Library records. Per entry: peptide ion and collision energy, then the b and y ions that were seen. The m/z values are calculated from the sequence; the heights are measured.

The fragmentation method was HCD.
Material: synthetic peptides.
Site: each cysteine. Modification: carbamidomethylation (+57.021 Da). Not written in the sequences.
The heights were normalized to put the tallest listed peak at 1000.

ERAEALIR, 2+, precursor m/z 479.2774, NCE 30
175.12 <614> (y1)
279.14 <10> (b5++)
286.15 <88> (b2)
288.20 <77> (y2)
335.68 <19> (b6++)
336.71 <5> (y6++)
357.19 <19> (b3)
392.22 <6> (b7++)
401.29 <83> (y3)
414.76 <1000> (y7++)
472.32 <309> (y4)
486.23 <107> (b4)
557.27 <129> (b5)
601.37 <129> (y5)
670.35 <423> (b6)
672.40 <391> (y6)
783.44 <260> (b7)

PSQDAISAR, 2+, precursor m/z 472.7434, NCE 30
175.12 <119> (y1)
185.09 <283> (b2)
313.15 <85> (b3)
632.34 <209> (y6)
760.39 <697> (y7)
847.43 <1000> (y8)

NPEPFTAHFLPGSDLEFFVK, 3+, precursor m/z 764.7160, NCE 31
147.11 <112> (y1)
212.10 <520> (b2)
246.18 <120> (y2)
341.15 <394> (b3)
393.25 <95> (y3)
447.71 <339> (b8++)
521.24 <192> (b9++)
540.32 <175> (y4)
569.79 <557> (y10++)
577.79 <31> (b10++)
585.27 <6> (b5)
626.33 <42> (y11++)
669.36 <77> (y5)
698.34 <13> (b13++)
757.35 <72> (b7)
768.40 <56> (y13++)
782.44 <122> (y6)
803.92 <15> (y14++)
854.44 <43> (y15++)
876.92 <18> (b16++)
894.41 <111> (b8)
897.47 <67> (y7)
927.97 <22> (y16++)
976.50 <400> (y17++)
984.50 <54> (y8)
1023.98 <5> (b18++)
1041.02 <29> (y18++)
1041.53 <230> (y9)
1089.55 <18> (y19++)
1138.58 <1000> (y10)
1154.56 <54> (b10)
1251.66 <136> (y11)
1398.73 <79> (y12)
1535.79 <19> (y13)

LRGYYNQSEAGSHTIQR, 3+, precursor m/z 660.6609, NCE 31
175.12 <426> (y1)
270.19 <80> (b2)
303.18 <126> (y2)
327.69 <421> (y5++)
371.20 <202> (y6++)
384.20 <220> (b6++)
399.71 <341> (y7++)
416.26 <226> (y3)
435.23 <700> (y8++)
448.22 <332> (b7++)
490.28 <172> (b4)
491.74 <189> (b8++)
499.75 <105> (y9++)
517.31 <611> (y4)
543.27 <234> (y10++)
556.26 <113> (b9++)
591.78 <115> (b10++)
607.30 <85> (y11++)
620.29 <22> (b11++)
653.34 <377> (b5)
654.37 <663> (y5)
664.32 <90> (y12++)
732.34 <149> (b13++)
741.40 <281> (y6)
767.38 <633> (b6)
782.86 <134> (b14++)
798.42 <1000> (y7)
839.40 <31> (b15++)
855.90 <69> (y15++)
869.46 <933> (y8)
895.44 <383> (b7)
903.43 <105> (b16++)
982.47 <190> (b8)
998.50 <465> (y9)
1085.53 <381> (y10)
1111.52 <367> (b9)
1182.55 <111> (b10)
1239.58 <87> (b11)
1326.61 <133> (b12)
1327.63 <83> (y12)

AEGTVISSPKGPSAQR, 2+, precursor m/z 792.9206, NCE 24
175.12 <119> (y1)
458.22 <205> (b5)
507.77 <101> (y10++)
558.30 <164> (y5)
564.31 <418> (y11++)
571.31 <134> (b6)
613.85 <251> (y12++)
615.32 <292> (y6)
692.88 <771> (y14++)
840.47 <901> (y8)
927.50 <434> (y9)
1014.53 <1000> (y10)
1127.62 <469> (y11)
1226.69 <126> (y12)

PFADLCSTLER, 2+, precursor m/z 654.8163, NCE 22
175.12 <259> (y1)
245.13 <804> (b2)
316.17 <374> (b3)
383.18 <121> (y6++)
431.19 <415> (b4)
544.28 <369> (b5)
605.33 <216> (y5)
765.36 <691> (y6)
791.34 <150> (b7)
878.44 <388> (y7)
993.47 <547> (y8)
1064.50 <1000> (y9)
1211.57 <201> (y10)

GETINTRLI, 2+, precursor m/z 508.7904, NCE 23
132.10 <67> (y1)
187.07 <290> (b2)
245.19 <80> (y2)
288.12 <336> (b3)
308.69 <3> (y5++)
365.23 <40> (y6++)
386.70 <30> (b7++)
401.20 <70> (b4)
401.29 <70> (y3)
415.76 <281> (y7++)
443.24 <43> (b8++)
480.28 <6> (y8++)
502.33 <196> (y4)
515.25 <17> (b5)
616.38 <1000> (y5)
729.46 <289> (y6)
772.39 <99> (b7)
830.51 <322> (y7)
885.48 <84> (b8)

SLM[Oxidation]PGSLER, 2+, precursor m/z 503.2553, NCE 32
175.12 <49> (y1)
201.12 <132> (b2)
304.16 <26> (y2)
329.68 <45> (y6++)
348.16 <80> (b3)
403.20 <122> (y7++)
417.25 <14> (y3)
504.28 <24> (y4)
561.30 <65> (y5)
658.35 <1000> (y6)
805.39 <84> (y7)

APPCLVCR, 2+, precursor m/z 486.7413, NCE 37
169.10 <244> (b2)
175.12 <108> (y1)
335.15 <14> (y2)
402.70 <275> (y6++)
434.22 <50> (y3)
451.22 <271> (y7++)
547.30 <134> (y4)
707.33 <293> (y5)
804.39 <1000> (y6)

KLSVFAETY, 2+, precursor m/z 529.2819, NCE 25
182.08 <1000> (y1)
242.19 <33> (b2)
283.13 <729> (y2)
323.70 <25> (b6++)
329.22 <23> (b3)
388.22 <37> (b7++)
412.17 <35> (y3)
428.29 <127> (b4)
438.74 <98> (b8++)
483.21 <28> (y4)
575.36 <172> (b5)
630.28 <67> (y5)
646.39 <243> (b6)
775.43 <918> (b7)
876.48 <906> (b8)

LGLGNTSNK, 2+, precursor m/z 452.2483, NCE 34
147.11 <189> (y1)
171.11 <372> (b2)
261.16 <172> (y2)
282.14 <7> (y5++)
284.20 <32> (b3)
348.19 <243> (y3)
367.20 <41> (y7++)
449.24 <169> (y4)
563.28 <164> (y5)
620.30 <955> (y6)
733.38 <312> (y7)
790.41 <1000> (y8)